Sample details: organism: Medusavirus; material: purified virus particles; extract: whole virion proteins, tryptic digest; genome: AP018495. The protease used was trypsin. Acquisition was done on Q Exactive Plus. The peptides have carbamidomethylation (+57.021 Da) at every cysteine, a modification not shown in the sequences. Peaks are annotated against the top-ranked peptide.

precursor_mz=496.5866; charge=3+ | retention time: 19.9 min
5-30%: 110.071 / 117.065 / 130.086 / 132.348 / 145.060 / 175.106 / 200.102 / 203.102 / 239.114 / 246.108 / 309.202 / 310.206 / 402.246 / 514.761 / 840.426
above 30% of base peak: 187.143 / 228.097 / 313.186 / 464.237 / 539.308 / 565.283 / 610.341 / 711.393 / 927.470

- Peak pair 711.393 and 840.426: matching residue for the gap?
  The spacing comes out at 129.033. That corresponds to glutamate (E), residue mass 129.043.

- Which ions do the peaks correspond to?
  y3 +NLR at 402.246, y4 +H at 539.308, y5 +A at 610.341, y6 +T at 711.393, y7 +E at 840.426, y8 +S at 927.470, y8++ at 464.237, y9++ +T at 514.761, y10++ +T at 565.283, b2 +SG at 145.060, b3 +T at 246.108, b3-H2O at 228.097, a2 at 117.065, int TT-CO at 175.106, int TT at 203.102, immonium H at 110.071

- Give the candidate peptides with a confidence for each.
  SGTITTSETAHNLR
Match confidence: high

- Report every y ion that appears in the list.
  y3, y4, y5, y6, y7, y8, y9 and y10.

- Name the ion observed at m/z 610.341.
  mz=610.341; ion=y5; description=the last 5 residues (AHNLR), charge 1+